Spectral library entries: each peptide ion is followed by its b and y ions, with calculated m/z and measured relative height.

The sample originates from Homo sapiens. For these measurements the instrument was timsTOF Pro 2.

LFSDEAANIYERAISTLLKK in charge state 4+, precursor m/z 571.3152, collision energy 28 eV
261.160 16 b2
275.208 14 y2
345.231 21 y6^2
388.292 12 y3
463.219 13 b4
501.376 10 y4
515.343 5 y9^2
579.864 21 y10^2
592.261 12 b5
602.424 14 y5
661.396 100 y11^2
663.298 12 b6
689.456 24 y6
717.938 31 y12^2
734.336 21 b7
740.857 20 b13^2
774.959 47 y13^2
810.478 24 y14^2
845.996 23 y15^2
848.378 18 b8
873.577 20 y8
910.517 18 y16^2
968.031 22 y17^2
1011.547 15 y18^2

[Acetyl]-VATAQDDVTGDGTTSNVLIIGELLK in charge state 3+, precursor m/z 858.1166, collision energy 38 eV
260.197 59 y2
373.281 83 y3
502.324 40 y4
559.345 60 y5
599.874 63 y11^2
628.294 62 b6
650.398 82 y12^2
672.429 77 y6
785.513 100 y7
815.457 77 y16^2
842.389 51 b8
865.980 46 y17^2
898.597 93 y8
943.437 40 b9
997.666 38 y9
1030.542 67 y20^2
1111.708 39 y10
1198.741 36 y11
1299.788 28 y12
1400.836 28 y13

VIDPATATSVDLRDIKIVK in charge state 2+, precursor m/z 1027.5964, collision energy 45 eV
984.656 100 y8
1070.536 74 b11
1198.752 43 y10
1386.832 86 y12
1454.749 85 b14

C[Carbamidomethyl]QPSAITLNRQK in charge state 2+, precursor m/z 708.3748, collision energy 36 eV
289.096 79 b2
386.149 48 b3
431.272 38 y3
544.218 26 b5
545.315 31 y4
657.302 70 b6
658.399 26 y5
758.350 59 b7
759.447 68 y6
872.531 58 y7
943.568 34 y8
1030.600 45 y9
1127.653 100 y10

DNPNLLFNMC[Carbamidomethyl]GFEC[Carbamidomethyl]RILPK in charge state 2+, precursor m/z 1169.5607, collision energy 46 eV
441.173 83 b4
667.341 100 b6
786.465 90 y6
814.409 72 b7
1279.629 73 y10

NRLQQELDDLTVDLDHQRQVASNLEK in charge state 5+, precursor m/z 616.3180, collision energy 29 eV
271.151 69 b2
320.680 58 b5^2
384.235 76 b3
441.743 100 b7^2
499.257 6 b8^2
512.294 99 b4
556.770 81 b9^2
640.353 57 b5
655.352 67 y11^2
661.352 84 y6
712.866 13 y12^2
769.395 47 b6
769.408 89 y13^2
826.921 75 y14^2
827.426 90 b14^2
876.455 53 y15^2
926.979 53 y16^2
983.521 97 y17^2
1098.548 34 y19^2
1112.533 62 b9

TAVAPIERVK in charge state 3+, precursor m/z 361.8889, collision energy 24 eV
246.181 18 y2
272.160 22 b3
322.708 1 y5^2
343.198 10 b4
371.235 100 y6^2
402.282 16 y3
406.753 18 y7^2
456.287 11 y8^2
469.277 11 b9^2
491.806 10 y9^2
531.325 64 y4
644.409 95 y5
741.462 92 y6
812.499 19 y7

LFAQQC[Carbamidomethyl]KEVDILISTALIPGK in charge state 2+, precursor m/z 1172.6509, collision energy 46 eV
301.187 36 y3
414.271 56 y4
786.472 32 y8
899.556 100 y9
1012.640 64 y10
1125.724 31 y11
1219.578 51 b10
1445.746 60 b12